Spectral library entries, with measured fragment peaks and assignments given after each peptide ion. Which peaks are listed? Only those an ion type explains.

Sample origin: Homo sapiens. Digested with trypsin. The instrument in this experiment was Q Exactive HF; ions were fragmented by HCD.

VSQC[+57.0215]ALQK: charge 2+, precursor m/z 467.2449
129.102(0.23) = y(1)-H2O+
130.086(0.10) = y(1)-NH3+
147.113(0.22) = y(1)+
159.113(0.37) = a(2)+
169.097(1.00) = b(2)-H2O+
187.107(0.20) = b(2)+
257.161(0.13) = y(2)-H2O+
258.145(0.24) = y(2)-NH3+
275.171(0.18) = y(2)+
345.160(0.11) = internal C[+57.0215]AL
388.255(0.12) = y(3)+
447.166(0.08) = internal SQC[+57.0215]A
459.294(0.20) = y(4)+
473.218(0.08) = internal QC[+57.0215]AL
619.323(0.46) = y(5)+
730.357(0.19) = y(6)-NH3+
747.380(0.18) = y(6)+
817.392(0.08) = y(7)-NH3+
834.414(0.61) = y(7)+
Estimated confidence: confident